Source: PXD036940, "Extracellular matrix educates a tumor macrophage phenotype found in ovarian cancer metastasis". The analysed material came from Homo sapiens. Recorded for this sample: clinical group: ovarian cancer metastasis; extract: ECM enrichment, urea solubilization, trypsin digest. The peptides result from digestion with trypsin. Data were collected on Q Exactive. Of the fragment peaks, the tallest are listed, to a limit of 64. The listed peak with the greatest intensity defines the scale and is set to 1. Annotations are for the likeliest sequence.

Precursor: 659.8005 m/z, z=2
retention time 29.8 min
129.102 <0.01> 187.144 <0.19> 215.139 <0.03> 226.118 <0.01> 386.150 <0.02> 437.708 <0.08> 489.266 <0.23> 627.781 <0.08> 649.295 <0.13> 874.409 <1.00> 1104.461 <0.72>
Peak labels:
- 874.409: y8+
- 1104.461: y10+
- 489.266: y5+
- 187.144: a2+
- 649.295: y6+
- 437.708: y8++
- 215.139: b2+
- 386.150: int. PQC[Carbamidomethyl]
- 226.118: int. PQ
- 129.102: y1-H2O+
First choice: TIDDPQC[Carbamidomethyl]PSGTK, probable, 90%
PTMs: carbamidomethylation on C7; Precursor mass error: -0.5 ppm; Bonds covered: 4 of 11; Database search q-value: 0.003; Observed mass: 1317.586 Da; Peptide ends: one end was not made by the enzyme; Order taken from the database: T1-I2, P5-Q6, P8-K12